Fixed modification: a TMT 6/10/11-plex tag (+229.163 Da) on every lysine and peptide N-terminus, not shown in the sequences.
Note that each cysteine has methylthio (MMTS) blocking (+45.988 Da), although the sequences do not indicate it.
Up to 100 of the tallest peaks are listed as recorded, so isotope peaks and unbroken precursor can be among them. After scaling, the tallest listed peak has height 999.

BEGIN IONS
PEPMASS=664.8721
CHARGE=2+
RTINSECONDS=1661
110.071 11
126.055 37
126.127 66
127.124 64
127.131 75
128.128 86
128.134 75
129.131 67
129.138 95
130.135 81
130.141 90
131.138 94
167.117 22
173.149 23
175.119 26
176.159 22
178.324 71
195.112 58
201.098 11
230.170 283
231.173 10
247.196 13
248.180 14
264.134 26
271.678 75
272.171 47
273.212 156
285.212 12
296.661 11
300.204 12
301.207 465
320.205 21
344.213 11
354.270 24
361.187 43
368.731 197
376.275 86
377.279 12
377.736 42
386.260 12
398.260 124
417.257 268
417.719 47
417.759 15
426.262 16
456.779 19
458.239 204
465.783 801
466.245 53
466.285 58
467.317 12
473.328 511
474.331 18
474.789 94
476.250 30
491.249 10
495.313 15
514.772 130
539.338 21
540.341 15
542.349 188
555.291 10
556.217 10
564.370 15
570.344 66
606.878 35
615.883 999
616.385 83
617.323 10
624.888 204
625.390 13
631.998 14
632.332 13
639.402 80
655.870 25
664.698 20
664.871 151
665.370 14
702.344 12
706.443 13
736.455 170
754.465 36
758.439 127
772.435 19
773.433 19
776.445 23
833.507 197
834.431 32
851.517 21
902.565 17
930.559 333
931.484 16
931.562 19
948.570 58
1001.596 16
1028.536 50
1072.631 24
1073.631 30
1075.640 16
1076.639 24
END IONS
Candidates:
1) APPPPS[Phospho]PK (confidence 0.99)
Mods: phosphorylation on S6
Matched intensity: 80%
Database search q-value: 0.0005
Source protein: Protein cordon-bleu (Cobl, Q5NBX1)
Residues: 327-334
Precursor neutral mass: 1327.730 Da
Residues the ladder does not order: P4-S6
Marked peaks:
mz,ion
615.883,p-98(2+)
465.783,y(7)-98(2+)
473.328,y(2)
301.207,b(1)
930.559,y(7)-98
230.170,tag ion
417.257,y(6)-98(2+)
368.731,y(5)-98(2+)
833.507,y(6)-98
542.349,y(3)-98
736.455,y(5)-98
273.212,a(1)
664.871,p(2+)
514.772,y(7)(2+)
758.439,b(6)-98
398.260,b(2)
129.138,tag reporter
131.138,tag reporter
130.141,tag reporter
376.275,y(1)
128.128,tag reporter
616.385,p-98(2+) iso1
130.135,tag reporter
639.402,y(4)-98
127.131,tag reporter
128.134,tag reporter
129.131,tag reporter
126.127,tag reporter
127.124,tag reporter
195.112,PP internal
466.285,y(7)-98(2+) iso1
466.245,y(6)(2+)
1028.536,y(7)
417.719,y(5)(2+)
834.431,y(5)
655.870,p-18(2+)
167.117,PP-28 internal
320.205,y(4)-98(2+)
931.562,y(7)-98 iso1
474.331,y(2) iso1
931.484,y(6)
417.759,y(6)-98(2+) iso1
495.313,b(3)
665.370,p(2+) iso1
467.317,a(3)
377.279,y(1) iso1
556.217,PPPPS[Phospho] internal
231.173,tag ion iso1

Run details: Sample from Mus musculus. Sample details: strain: C57BL/6J; material: quadriceps muscle; extract: TiO2 phosphopeptide enrichment (acetyl-lysine flow-through); sex: female; mixed groups: young, aged, aged + Corylin, pooled reference. Proteolytic enzyme: trypsin. The spectra were recorded on Orbitrap Fusion Lumos.